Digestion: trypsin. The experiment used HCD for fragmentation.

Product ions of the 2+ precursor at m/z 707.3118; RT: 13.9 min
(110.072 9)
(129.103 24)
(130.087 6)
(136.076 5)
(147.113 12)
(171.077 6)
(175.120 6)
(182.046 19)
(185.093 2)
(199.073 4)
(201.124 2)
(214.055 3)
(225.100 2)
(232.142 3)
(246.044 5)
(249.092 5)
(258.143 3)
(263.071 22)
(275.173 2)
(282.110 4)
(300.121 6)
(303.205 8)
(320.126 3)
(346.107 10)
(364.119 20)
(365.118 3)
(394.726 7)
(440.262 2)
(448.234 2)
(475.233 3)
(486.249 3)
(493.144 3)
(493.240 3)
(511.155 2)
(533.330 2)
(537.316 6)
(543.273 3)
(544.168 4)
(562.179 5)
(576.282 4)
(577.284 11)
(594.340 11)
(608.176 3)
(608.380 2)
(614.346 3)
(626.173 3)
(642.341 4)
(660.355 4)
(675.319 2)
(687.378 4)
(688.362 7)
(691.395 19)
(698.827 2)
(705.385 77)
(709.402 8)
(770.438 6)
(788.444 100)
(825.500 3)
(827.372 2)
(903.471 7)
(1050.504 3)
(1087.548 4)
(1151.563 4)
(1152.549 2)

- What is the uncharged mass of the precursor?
  1412.609 Da, the result of (m/z minus 1.00728) times 2.

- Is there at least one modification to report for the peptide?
  Yes, this peptide has oxidation on M2 and oxidation on M4.

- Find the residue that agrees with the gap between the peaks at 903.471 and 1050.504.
  Gap 147.033: methionine (M) with oxidation, residue mass 147.035.

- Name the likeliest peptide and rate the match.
  DM[Oxidation]TM[Oxidation]DPPGPHGVK (99%)

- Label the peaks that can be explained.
  imm. H (110.072) | y_1-H2O (129.103) | y_1-NH3 (130.087) | y_1 (147.113) | b_2-CH4SO (199.073) | internal-M[Oxidation]T (249.092) | b_2 (263.071) | b_3-CH4SO (300.121) | y_3 (303.205) | b_3-H2O (346.107) | b_3 (364.119) | y_8^2+ (394.726) | y_4 (440.262) | internal-PPGPH (486.249) | b_4-H2O (493.144) | b_4 (511.155) | y_5 (537.316) | internal-PPGPHG (543.273) | y_11^2+ (576.282) | y_6 (594.340) | b_5-H2O (608.176) | prec-CH4SO^2+ (675.319) | y_7 (691.395) | y_8 (788.444) | y_9 (903.471) | y_10 (1050.504) | y_11 (1151.563)

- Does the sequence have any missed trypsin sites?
  It has none.

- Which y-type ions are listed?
  y1, y3, y4, y5, y6, y7, y8, y9, y10 and y11.

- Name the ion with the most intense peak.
  That peak, m/z 788.444, is y_8: the last 8 residues (PPGPHGVK), charge 1+.